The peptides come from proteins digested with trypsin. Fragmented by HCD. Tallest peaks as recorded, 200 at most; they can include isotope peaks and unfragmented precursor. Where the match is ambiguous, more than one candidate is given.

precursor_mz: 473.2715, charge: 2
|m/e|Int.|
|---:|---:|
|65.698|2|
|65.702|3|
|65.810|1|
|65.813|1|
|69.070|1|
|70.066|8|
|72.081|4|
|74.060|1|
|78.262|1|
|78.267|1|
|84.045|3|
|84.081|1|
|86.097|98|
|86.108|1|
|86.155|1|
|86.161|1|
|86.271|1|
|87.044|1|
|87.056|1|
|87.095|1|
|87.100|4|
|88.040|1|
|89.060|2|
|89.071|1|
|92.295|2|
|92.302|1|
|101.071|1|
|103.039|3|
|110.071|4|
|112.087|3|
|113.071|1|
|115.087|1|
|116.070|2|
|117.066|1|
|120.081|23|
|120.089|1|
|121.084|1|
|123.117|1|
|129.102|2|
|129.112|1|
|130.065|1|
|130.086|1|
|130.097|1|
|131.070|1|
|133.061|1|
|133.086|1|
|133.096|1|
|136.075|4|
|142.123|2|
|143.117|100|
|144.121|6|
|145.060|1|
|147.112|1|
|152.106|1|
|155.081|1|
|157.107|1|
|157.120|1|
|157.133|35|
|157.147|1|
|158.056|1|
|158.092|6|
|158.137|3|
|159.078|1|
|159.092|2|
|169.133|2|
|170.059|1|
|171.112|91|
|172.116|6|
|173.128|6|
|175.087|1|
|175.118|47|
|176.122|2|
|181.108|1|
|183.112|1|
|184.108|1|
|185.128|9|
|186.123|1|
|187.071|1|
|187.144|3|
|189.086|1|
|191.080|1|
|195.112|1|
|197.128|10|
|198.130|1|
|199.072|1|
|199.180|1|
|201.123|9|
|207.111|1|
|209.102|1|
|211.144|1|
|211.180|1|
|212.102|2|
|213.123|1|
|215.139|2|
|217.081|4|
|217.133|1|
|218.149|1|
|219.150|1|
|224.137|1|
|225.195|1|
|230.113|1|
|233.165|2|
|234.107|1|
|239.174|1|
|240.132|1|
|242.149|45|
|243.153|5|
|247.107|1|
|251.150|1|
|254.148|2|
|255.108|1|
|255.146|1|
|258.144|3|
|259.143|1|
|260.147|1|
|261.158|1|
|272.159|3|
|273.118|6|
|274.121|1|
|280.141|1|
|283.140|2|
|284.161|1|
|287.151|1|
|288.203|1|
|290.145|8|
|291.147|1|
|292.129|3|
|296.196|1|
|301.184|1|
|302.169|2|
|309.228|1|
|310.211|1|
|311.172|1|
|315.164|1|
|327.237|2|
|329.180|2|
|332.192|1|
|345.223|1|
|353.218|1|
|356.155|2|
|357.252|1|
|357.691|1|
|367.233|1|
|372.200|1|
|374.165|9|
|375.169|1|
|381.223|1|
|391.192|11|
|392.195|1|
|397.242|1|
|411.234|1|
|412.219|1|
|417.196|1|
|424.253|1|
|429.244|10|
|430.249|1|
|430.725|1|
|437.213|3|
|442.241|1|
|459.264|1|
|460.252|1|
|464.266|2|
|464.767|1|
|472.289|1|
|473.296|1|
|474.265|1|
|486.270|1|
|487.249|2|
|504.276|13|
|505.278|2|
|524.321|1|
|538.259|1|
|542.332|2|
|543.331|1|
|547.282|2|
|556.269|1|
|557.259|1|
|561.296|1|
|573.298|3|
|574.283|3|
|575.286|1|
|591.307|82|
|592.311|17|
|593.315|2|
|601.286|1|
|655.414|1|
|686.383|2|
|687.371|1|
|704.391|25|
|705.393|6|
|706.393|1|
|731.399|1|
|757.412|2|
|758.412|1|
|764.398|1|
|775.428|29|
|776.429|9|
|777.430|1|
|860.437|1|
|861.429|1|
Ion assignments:
- 175.12: y1
- 290.15: y2
- 391.19: y3
- 504.28: y4
- 591.31: y5
- 704.39: y6
- 775.43: y7
- 171.11: b2
- 242.15: b3
- 157.11: y1-H2O
- 158.09: y1-NH3
- 273.12: y2-NH3
- 374.17: y3-NH3
- 486.27: y4-H2O
- 487.25: y4-NH3
- 573.30: y5-H2O
- 574.28: y5-NH3
- 287.15: y5-H2O++
- 686.38: y6-H2O
- 687.37: y6-NH3
- 757.41: y7-H2O
- 224.14: b3-H2O
- 424.25: b5-H2O
- 143.12: a2
- 464.27: prec-H2O++
- 157.13: internal-LA-CO
- 173.13: internal-IS-CO
- 183.11: internal-IS-H2O
- 185.13: internal-LA
- 187.14: internal-LT-CO
- 189.09: internal-TD-CO
- 197.13: internal-LT-H2O
- 199.07: internal-TD-H2O
- 201.12: internal-IS
- 215.14: internal-LT
- 217.08: internal-TD
- 254.15: internal-AIS-H2O
- 272.16: internal-AIS
- 284.16: internal-SLT-H2O
- 302.17: internal-SLT
- 417.20: internal-SLTD
- 74.06: imm. T
- 86.10: imm. L/I
- 88.04: imm. D
- 112.09: imm. R-NH3
- 129.11: imm. R
- 144.12: a2 isotope
- 172.12: b2 isotope
- 176.12: y1 isotope
- 198.13: internal-LT-H2O isotope
- 243.15: b3 isotope
- 274.12: y2-NH3 isotope
- 291.15: y2 isotope
- 375.17: y3-NH3 isotope
- 392.20: y3 isotope
- 464.77: prec-H2O++ isotope
- 505.28: y4 isotope
- 575.29: y5-NH3 isotope
- 592.31: y5 isotope
- 593.32: y5 2nd isotope
- 705.39: y6 isotope
- 706.39: y6 2nd isotope
- 758.41: y7-H2O isotope
- 776.43: y7 isotope
- 777.43: y7 2nd isotope
Proposed peptides:
1) GLAISLTDR	high
PTMs: none
Chemical formula: C40H72N12O14
Calculated monoisotopic mass: 944.5291 Da
Precursor error: -0.7 ppm
Bonds covered: 7 of 8
Neutral mass: 944.528 Da
Order not fixed by the main ion series: G1-L2
Another precursor seems to contribute: SGFLIPNAK, charge 2, m/z 473.77; its peaks: b2 145.06, y1 147.11, y2 218.15, b3 292.13, y3 332.19, y4 429.24, y6 655.41